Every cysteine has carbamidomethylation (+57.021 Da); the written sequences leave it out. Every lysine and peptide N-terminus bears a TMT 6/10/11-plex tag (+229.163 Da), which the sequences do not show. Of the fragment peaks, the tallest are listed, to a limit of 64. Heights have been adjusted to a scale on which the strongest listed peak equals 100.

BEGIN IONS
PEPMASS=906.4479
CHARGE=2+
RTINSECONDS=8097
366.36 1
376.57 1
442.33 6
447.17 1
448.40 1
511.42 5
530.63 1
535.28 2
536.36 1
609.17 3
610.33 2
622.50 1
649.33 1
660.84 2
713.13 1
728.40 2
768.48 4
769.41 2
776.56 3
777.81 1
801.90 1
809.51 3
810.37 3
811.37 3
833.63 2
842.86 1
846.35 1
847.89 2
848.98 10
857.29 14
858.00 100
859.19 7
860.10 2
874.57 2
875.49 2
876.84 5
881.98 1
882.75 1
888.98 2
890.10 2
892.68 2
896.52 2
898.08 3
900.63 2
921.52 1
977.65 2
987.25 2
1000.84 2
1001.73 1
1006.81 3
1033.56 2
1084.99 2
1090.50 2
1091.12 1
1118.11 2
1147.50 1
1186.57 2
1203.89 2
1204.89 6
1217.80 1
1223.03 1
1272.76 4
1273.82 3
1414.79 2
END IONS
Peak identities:
y4	442.33
y5 +S[+79.9663]	609.17
y7 +SD	811.37
b3 +AFS	535.28
b5 +IQ	776.56
y5-H3PO4	511.42
b11-H3PO4	1272.76
prec-H3PO4^2	857.29
b11-H3PO4 M+1	1273.82
Likeliest peptide: AFSIQGAPSDS[+79.9663]GPLR (prob. 0.99)
PTMs: phosphorylation on S11
Molecular formula: C73[13C]4H124N20[15N]O27P
Calculated monoisotopic mass: 1810.8818 Da
Mass error: -0.3 ppm
Matched intensity: 17%
Cleavages seen: 5 of 14
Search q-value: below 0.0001
Observed mass: 1810.881 Da
Residues the ladder does not order: A1-S3, I4-Q5, G6-P8, S9-D10, G12-R15

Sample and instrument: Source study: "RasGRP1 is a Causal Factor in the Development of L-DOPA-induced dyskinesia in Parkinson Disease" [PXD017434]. The origin of the sample is Mus musculus. Conditions of this sample: material: striatum; treatment: L-DOPA; extract: phosphopeptide enrichment (Fe-NTA). Enzymatic digestion was performed using trypsin. The measurements used Orbitrap Fusion as the mass spectrometer and CID for fragmentation. The fragment scans are low resolution (about ±0.5 m/z).